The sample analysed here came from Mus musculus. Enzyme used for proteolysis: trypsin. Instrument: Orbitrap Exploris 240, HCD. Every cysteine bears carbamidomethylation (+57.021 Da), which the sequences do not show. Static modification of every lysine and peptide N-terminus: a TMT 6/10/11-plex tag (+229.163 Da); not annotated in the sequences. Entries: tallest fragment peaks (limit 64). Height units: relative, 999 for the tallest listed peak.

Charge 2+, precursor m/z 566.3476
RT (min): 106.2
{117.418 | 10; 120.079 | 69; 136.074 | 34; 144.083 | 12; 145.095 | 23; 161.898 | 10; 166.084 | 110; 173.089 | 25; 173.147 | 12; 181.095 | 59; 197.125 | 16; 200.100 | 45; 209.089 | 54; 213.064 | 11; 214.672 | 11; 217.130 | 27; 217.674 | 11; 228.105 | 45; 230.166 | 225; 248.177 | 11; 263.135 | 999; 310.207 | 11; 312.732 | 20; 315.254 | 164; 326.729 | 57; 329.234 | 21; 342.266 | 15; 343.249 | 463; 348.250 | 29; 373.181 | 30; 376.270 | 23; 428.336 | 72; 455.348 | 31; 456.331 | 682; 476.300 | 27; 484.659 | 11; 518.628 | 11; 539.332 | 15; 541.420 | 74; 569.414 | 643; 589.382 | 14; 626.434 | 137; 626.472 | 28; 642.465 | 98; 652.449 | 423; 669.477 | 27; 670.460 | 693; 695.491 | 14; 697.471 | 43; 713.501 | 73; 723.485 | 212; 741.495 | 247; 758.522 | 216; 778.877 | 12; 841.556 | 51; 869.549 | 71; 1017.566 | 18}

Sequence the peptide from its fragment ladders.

Given a precursor m/z of 566.3476 and a charge of 2+, the neutral mass equals 1130.681 Da.

The b ladder begins at 1.007 (a proton) and is read from the N-terminus:
b1 343.249: +342.242 = L/I with the terminal +229.16
b2 456.331: +113.082 = L/I
b3 569.414: +113.083 = L/I
b4 670.460: +101.046 = T
b5 741.495: +71.035 = A
b6 869.549: +128.054 = Q
The last b ion falls 244.13 short of MH+ minus water, which corresponds to possibly F + P, or L/I + M

Putting the steps together: LLLTAQ[gap 244.13]. This is not a full sequence. Any L could be I.

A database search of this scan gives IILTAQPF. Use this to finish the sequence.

244.13: PF, 244.121 by calculation
The peptide's calculated mass is 1130.690 Da.

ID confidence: 99%
Fragment matches: 120.08 imm F, 145.10 internal TA-CO, 166.08 y1, 173.09 internal TA, 200.10 internal AQ, 230.17 whole tag, 263.14 y2, 315.25 a1, 343.25 b1, 373.18 y3-H2O, 428.34 a2, 456.33 b2, 541.42 a3, 569.41 b3, 642.47 a4, 652.45 b4-H2O, 670.46 b4, 713.50 a5, 723.49 b5-H2O, 741.50 b5, 841.56 a6, 869.55 b6